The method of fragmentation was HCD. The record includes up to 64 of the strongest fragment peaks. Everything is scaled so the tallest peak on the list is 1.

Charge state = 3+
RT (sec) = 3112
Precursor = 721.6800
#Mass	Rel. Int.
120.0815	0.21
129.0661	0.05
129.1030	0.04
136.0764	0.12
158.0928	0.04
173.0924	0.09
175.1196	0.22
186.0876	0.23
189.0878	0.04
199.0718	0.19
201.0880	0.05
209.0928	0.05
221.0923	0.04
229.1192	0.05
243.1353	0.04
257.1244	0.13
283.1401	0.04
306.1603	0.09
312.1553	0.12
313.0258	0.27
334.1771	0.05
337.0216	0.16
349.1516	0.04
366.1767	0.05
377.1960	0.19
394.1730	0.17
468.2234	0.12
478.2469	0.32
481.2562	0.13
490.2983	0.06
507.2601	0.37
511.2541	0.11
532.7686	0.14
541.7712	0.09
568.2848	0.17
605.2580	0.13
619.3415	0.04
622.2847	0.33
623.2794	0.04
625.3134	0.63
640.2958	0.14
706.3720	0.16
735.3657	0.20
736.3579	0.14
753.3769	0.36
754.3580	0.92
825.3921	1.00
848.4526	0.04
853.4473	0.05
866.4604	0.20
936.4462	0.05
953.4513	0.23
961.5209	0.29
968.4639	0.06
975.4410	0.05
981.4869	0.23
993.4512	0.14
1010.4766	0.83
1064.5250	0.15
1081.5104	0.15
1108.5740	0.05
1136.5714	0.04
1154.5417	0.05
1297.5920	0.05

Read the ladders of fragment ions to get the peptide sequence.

Converting the precursor at m/z 721.6800 (3+) to neutral mass gives 2162.018 Da.

y ladder, read from the C-terminal end, beginning with water plus a proton (19.018):
y1 175.1196: +156.1018 = R
y2 306.1603: +131.0407 = M
y3 377.1960: +71.0357 = A
y4 478.2469: +101.0509 = T
y5 625.3134: +147.0665 = F
y6 754.3580: +129.0446 = E
y7 825.3921: +71.0341 = A
y8 953.4513: +128.0592 = Q
y9 1010.4766: +57.0253 = G
y10 1081.5104: +71.0338 = A
y12 1297.5920: +216.0816 = a gap (could be D + T, or E + S, in either order)
The whole peptide (MH+) lies 865.43 above the last y ion, matching residues not identified by this step

Start at 1.007 (a proton) and follow the b series from the N-terminus:
b ion 640.2958: +639.2885 = residues not identified by this step
b ion 753.3769: +113.0811 = L/I
b ion 866.4604: +113.0835 = L/I
b ion 981.4869: +115.0265 = D

Across the two ladders, b 981.4869 to the complement of y 1081.5104: 101.04 = T

Partial sequence: (639.2885 Da)LLDTAGQAEFTAMR. Read L as L or I.

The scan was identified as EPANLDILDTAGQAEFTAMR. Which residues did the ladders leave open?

639.2885 Da is EPANLD, whose residues add up to 639.286.
The whole peptide comes to 2162.031 Da, against 2162.018 measured.

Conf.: high, 90%
Labelled peaks: 825.3921 = y7 | 754.3580 = y6 | 1010.4766 = y9 | 625.3134 = y5 | 507.2601 = b5-H2O | 753.3769 = b7 | 622.2847 = b6-H2O | 478.2469 = y4 | 981.4869 = b9 | 186.0876 = internal AN | 953.4513 = y8 | 175.1196 = y1 | 120.0815 = imm. F | 735.3657 = b7-H2O | 866.4604 = b8 | 377.1960 = y3 | 394.1730 = b4-H2O | 1064.5250 = b10-H2O | 1081.5104 = y10 | 736.3579 = b7-NH3 | 993.4512 = y9-NH3 | 640.2958 = b6 | 257.1244 = internal AGQ | 468.2234 = y8-H2O^2 | 511.2541 = internal PANLD | 306.1603 = y2 | 173.0924 = internal TA | 209.0928 = b2-H2O | 229.1192 = internal LD | 1297.5920 = y12 | 201.0880 = internal AE | 129.0661 = internal AG | 848.4526 = b8-H2O | 283.1401 = internal PAN | 158.0928 = y1-NH3